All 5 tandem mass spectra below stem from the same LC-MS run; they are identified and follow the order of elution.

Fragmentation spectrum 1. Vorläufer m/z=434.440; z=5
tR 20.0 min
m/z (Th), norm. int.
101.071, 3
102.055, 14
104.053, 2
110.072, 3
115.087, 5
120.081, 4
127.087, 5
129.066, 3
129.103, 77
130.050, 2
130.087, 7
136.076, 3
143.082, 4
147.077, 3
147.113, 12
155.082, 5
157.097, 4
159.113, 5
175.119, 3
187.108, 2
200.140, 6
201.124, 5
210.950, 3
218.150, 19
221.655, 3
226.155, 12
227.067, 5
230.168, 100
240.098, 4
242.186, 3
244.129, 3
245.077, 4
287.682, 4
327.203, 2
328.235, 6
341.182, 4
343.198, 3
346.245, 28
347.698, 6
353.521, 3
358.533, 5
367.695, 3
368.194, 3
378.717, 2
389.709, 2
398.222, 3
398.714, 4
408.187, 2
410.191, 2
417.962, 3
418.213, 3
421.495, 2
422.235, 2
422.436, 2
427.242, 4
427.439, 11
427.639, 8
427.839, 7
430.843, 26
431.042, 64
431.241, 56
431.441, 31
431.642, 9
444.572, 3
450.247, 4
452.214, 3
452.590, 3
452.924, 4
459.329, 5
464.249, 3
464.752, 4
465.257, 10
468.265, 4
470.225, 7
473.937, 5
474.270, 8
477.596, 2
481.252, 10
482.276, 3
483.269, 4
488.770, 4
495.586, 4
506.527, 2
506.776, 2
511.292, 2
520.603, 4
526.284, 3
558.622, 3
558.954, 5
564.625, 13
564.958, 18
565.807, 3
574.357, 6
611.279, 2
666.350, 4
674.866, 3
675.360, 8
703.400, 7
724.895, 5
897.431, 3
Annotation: 147.113 y1 +K, 218.150 y2 +A, 346.245 y3 +K, 459.329 y4 +I, 230.168 y4²⁺, 574.357 y5 +D, 287.682 y5²⁺, 703.400 y6 +E, 488.770 y9²⁺ +SSV, 358.533 y10³⁺ +P, 565.807 y11²⁺ +G, 452.590 y13³⁺ +PK, 244.129 b4²⁺, 427.242 b12³⁺, 129.103 y1-H2O, 130.087 y1-NH3, 200.140 y2-H2O, 201.124 y2-NH3, 328.235 y3-H2O, 221.655 y4-NH3²⁺, 343.198 y6-H2O²⁺, 240.098 b2-H2O, 368.194 b3-H2O, 470.225 b4-NH3, 347.698 b6-H2O²⁺, 398.714 b7-NH3²⁺, 511.292 b9-NH3²⁺, 674.866 b13-H2O²⁺, 675.360 b13-NH3²⁺, 724.895 b14-NH3²⁺, 101.071 a1, 430.843 precursor-H2O⁵⁺, 431.042 precursor-NH3⁵⁺, 127.087 int(GP-CO), 155.082 int(GP), 159.113 int(SV-CO), 187.108 int(SV), 226.155 int(PK), 227.067 int(ED-H2O), 242.186 int(IK), 245.077 int(ED), 327.203 int(KTP), 102.055 imm. E, 431.241 precursor-NH3⁵⁺ iso1, 431.441 precursor-NH3⁵⁺ iso2, 431.642 precursor-NH3⁵⁺ iso3, 452.924 y13³⁺ iso1
What it could be:
#1 QEKTPKTPKGPSSVEDIKAK - 90%
Elemental formula: C94H162N26O32
Matched intensity: 73%
Bonds covered: 12 of 19
Source protein: Nucleophosmin (NPM1, P06748)

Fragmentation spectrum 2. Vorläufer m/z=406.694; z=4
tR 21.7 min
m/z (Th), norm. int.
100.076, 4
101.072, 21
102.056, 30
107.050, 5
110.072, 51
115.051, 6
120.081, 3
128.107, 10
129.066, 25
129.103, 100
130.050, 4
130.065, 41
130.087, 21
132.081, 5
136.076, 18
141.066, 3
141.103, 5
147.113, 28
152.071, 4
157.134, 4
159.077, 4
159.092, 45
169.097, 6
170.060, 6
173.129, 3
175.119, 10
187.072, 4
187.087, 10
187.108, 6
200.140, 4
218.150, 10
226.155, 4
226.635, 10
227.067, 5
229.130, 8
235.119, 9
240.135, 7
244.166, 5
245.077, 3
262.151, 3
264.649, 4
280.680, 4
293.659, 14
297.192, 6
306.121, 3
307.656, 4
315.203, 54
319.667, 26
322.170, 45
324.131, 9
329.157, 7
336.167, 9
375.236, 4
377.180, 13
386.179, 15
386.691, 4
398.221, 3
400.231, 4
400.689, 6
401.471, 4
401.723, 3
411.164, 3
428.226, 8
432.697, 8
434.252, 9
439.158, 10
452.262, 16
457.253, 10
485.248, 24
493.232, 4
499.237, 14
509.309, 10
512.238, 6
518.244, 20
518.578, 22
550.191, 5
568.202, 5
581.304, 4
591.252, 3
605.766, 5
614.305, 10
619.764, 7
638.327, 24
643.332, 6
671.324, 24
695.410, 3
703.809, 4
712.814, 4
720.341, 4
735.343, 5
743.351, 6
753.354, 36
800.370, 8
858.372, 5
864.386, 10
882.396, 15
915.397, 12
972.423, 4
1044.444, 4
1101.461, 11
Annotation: 147.113 y1 +K, 218.150 y2 +A, 315.203 y3 +P, 452.262 y4 +H, 226.635 y4²⁺, 581.304 y5 +E, 638.327 y6 +G, 319.667 y6²⁺, 753.354 y7 +D, 377.180 y7²⁺, 882.396 y8 +E, 499.237 y13³⁺, 518.244 y14³⁺ +G, 129.066 b2 +AG, 703.809 b13²⁺, 129.103 y1-H2O, 130.087 y1-NH3, 200.140 y2-H2O, 297.192 y3-H2O, 434.252 y4-H2O, 735.343 y7-H2O, 864.386 y8-H2O, 432.697 y8-H2O²⁺, 101.072 a2, 306.121 int(GEH-H2O), 324.131 int(GEH), 329.157 int(GDR), 386.179 int(GGDR), 428.226 int(GDRV), 439.158 int(DGEH), 102.056 imm. E, 110.072 imm. H, 159.092 imm. W, 518.578 y14³⁺ iso1
What it could be:
#1 AGGDRVWEDGEHPAK - 99%
Elemental formula: C69H102N22O24
Matched intensity: 58%
Bonds covered: 10 of 14
Source protein: Pseudouridylate synthase 1 homolog (PUS1, Q9Y606)

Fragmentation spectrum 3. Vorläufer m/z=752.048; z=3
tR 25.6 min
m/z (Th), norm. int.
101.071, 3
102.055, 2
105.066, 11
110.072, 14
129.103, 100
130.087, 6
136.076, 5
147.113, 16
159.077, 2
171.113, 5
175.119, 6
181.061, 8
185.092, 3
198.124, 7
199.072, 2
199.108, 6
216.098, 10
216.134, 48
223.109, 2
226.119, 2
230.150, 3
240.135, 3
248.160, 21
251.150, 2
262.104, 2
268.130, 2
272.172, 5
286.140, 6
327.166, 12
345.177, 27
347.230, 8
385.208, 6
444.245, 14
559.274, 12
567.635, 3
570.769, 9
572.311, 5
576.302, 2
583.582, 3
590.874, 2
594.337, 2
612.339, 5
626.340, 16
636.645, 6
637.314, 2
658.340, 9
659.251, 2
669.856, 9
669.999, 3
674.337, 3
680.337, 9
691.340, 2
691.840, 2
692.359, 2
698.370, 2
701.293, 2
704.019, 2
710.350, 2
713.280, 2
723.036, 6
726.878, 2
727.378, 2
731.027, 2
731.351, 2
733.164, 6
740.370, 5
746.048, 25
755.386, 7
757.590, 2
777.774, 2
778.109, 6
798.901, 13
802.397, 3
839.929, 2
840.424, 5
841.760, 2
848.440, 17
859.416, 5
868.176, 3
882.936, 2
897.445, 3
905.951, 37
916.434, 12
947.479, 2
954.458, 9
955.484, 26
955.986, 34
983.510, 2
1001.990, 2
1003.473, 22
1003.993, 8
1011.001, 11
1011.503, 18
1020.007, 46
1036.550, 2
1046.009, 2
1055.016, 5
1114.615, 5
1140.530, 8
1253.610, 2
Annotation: 147.113 y1 +K, 248.160 y2 +T, 347.230 y3 +V, 576.302 y5 +ND, 802.397 y7 +PE, 859.416 y8 +G, 916.434 y9 +G, 1003.473 y10 +S, 1140.530 y11 +H, 570.769 y11²⁺, 1253.610 y12 +L, 691.340 y13²⁺ +Q, 755.386 y14²⁺ +K, 798.901 y15²⁺ +S, 848.440 y16²⁺ +V, 905.951 y17²⁺ +D, 955.484 y18²⁺ +V, 1020.007 y19²⁺ +E, 680.337 y19³⁺, 723.036 y20³⁺ +K, 216.134 b2 +SK, 345.177 b3 +E, 444.245 b4 +V, 559.274 b5 +D, 658.340 b6 +V, 1114.615 b10, 626.340 b11²⁺ +H, 669.856 b12²⁺ +S, 698.370 b13²⁺ +G, 726.878 b14²⁺ +G, 839.929 b16²⁺ +PE, 954.458 b18²⁺ +ND, 1003.993 b19²⁺ +V, 129.103 y1-H2O, 130.087 y1-NH3, 230.150 y2-H2O, 897.445 y17-NH3²⁺, 1011.001 y19-H2O²⁺, 1011.503 y19-NH3²⁺, 198.124 b2-H2O, 199.108 b2-NH3, 327.166 b3-H2O, 983.510 b9-H2O, 1046.009 b20-NH3²⁺, 746.048 precursor-H2O³⁺, 251.150 int(LH), 101.071 imm. Q, 102.055 imm. E, 110.072 imm. H, 691.840 y13²⁺ iso1, 727.378 b14²⁺ iso1, 955.986 y18²⁺ iso1
What it could be:
#1 SKEVDVSKQLHSGGPENDVTK - 99%
Elemental formula: C94H156N28O36
Matched intensity: 80%
Bonds covered: 18 of 20
Source protein: Small kinetochore-associated protein (KNSTRN, Q9Y448)

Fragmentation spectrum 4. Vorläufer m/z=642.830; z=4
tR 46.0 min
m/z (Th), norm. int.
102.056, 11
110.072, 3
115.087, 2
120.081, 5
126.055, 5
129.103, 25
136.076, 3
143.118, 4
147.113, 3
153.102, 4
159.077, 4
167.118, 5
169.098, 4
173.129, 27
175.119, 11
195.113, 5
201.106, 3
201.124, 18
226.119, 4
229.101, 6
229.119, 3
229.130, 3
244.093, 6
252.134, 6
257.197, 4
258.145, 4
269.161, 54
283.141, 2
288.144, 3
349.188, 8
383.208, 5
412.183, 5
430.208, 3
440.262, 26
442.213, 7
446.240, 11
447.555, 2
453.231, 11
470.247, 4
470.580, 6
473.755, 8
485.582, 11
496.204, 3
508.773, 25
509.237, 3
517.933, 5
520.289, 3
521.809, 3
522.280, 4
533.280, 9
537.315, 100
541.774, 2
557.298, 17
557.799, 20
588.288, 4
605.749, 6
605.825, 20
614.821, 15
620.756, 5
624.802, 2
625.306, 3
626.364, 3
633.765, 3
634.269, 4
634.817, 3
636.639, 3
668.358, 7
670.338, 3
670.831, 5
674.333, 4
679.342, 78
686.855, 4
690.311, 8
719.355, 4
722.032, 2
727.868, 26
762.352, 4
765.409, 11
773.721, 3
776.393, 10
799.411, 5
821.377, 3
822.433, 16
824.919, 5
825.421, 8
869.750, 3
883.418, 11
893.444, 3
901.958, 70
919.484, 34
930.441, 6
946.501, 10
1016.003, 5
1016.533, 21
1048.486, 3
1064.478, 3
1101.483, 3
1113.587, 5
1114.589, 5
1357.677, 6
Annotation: 175.119 y1 +R, 440.262 y4 +PAP, 537.315 y5 +P, 269.161 y5²⁺, 668.358 y6 +M, 765.409 y7 +P, 383.208 y7²⁺, 822.433 y8 +G, 919.484 y9 +P, 1016.533 y10 +P, 508.773 y10²⁺, 1113.587 y11 +P, 557.298 y11²⁺, 605.825 y12²⁺ +P, 257.197 b2 +KK, 129.103 b2²⁺, 946.501 b9, 473.755 b9²⁺, 522.280 b10²⁺ +P, 1114.589 b11 +A, 557.799 b11²⁺, 614.821 b12²⁺ +N, 1357.677 b13 +E, 679.342 b13²⁺, 453.231 b13³⁺, 727.868 b14²⁺ +P, 485.582 b14³⁺, 776.393 b15²⁺ +P, 517.933 b15³⁺, 824.919 b16²⁺ +P, 901.958 b18²⁺ +PG, 1016.003 b20²⁺ +PM, 520.289 y5-NH3, 670.831 b13-NH3²⁺, 719.355 b14-NH3²⁺, 893.444 b18-NH3²⁺, 167.118 int(PP-CO), 169.098 int(PA), 195.113 int(PP), 201.106 int(PM-CO), 229.101 int(PM), 244.093 int(NE), 252.134 int(PPG), 283.141 int(PAN), 349.188 int(PPPG), 412.183 int(PANE), 446.240 int(PPPPG), 496.204 int(PPDAD), 509.237 int(PANEP), 102.056 imm. E, 825.421 b16²⁺ iso1
What it could be:
#1 KKPPPPDADPANEPPPPGPMPPAPR via the M+1 peak - 90%
Elemental formula: C116H179N31O33S
Matched intensity: 77%
Bonds covered: 15 of 24
Source protein: OTU domain-containing protein 5 (OTUD5, Q96G74)

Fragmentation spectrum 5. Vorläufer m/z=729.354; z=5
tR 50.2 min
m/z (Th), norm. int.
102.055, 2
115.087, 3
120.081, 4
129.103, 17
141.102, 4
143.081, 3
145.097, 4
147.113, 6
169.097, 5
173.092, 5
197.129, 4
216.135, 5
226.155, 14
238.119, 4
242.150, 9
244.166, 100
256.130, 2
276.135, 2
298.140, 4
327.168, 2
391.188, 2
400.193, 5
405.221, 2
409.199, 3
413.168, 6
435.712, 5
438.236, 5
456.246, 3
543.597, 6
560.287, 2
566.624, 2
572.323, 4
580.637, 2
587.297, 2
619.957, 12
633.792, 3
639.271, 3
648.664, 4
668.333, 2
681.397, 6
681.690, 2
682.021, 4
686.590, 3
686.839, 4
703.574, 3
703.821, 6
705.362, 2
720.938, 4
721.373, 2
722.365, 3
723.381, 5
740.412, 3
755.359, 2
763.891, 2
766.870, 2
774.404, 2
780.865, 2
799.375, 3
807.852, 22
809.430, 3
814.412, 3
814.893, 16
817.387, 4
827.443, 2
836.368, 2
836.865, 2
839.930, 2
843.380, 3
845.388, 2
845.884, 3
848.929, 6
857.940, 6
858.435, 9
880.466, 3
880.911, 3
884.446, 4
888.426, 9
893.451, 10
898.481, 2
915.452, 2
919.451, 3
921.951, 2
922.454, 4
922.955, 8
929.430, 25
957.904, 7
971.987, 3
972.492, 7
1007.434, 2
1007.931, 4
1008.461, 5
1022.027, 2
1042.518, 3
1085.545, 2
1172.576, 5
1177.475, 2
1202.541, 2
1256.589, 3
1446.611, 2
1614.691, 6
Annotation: 147.113 y1 +K, 244.166 y2 +P, 456.246 y4 +PD, 681.397 y6 +PK, 1085.545 y10, 1172.576 y11 +S, 780.865 y14²⁺ +DC[Carbamidomethyl]I, 845.388 y15²⁺ +E, 880.911 y16²⁺ +A, 929.430 y17²⁺ +P, 619.957 y17³⁺, 1008.461 y19²⁺ +SA, 173.092 b2 +AT, 817.387 b9, 409.199 b9²⁺, 888.426 b10 +A, 814.412 b17²⁺, 857.940 b18²⁺ +S, 893.451 b19²⁺ +A, 129.103 y1-H2O, 226.155 y2-H2O, 438.236 y4-H2O, 836.865 y15-NH3²⁺, 799.375 b9-H2O, 400.193 b9-H2O²⁺, 435.712 b10-H2O²⁺, 721.373 b15-H2O²⁺, 848.929 b18-H2O²⁺, 884.446 b19-H2O²⁺, 145.097 a2, 141.102 int(AP-CO), 169.097 int(AP), 216.135 int(SK), 238.119 int(SAP-H2O), 256.130 int(SAP), 276.135 int(FQ), 298.140 int(PAE), 327.168 int(SAPA), 413.168 int(PAED), 572.323 int(PAKFQ), 102.055 imm. E, 120.081 imm. F, 845.884 y15²⁺ iso1, 858.435 b18²⁺ iso1
What it could be:
#1 ATSKPMGGSAPAKFQPASAPAEDC[Carbamidomethyl]ISSSTEPKPDPK - 90%
Elemental formula: C155H248N42O55S2
Matched intensity: 61%
Bonds covered: 15 of 35
Source protein: Cytoskeleton-associated protein 5 (CKAP5, Q14008)

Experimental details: Derived from Homo sapiens. The study develops serial RNA interactome capture (serIC), repeated oligo-dT purification of UV-crosslinked poly(A) RNA-protein complexes, and applies it to nuclei of proliferating K562 cells to define the nuclear RNA-binding proteome. UV-crosslinked samples are compared with non-crosslinked controls across several replicate experiments. Whole proteomes of nuclear and cytoplasmic fractions are also measured for protein abundance. Sample details: strain: K562; material: cytoplasmic fraction; extract: total protein; method: nanoLC-MS/MS Q Exactive Plus, data-dependent. Digested with trypsin. Ion dissociation was performed by HCD.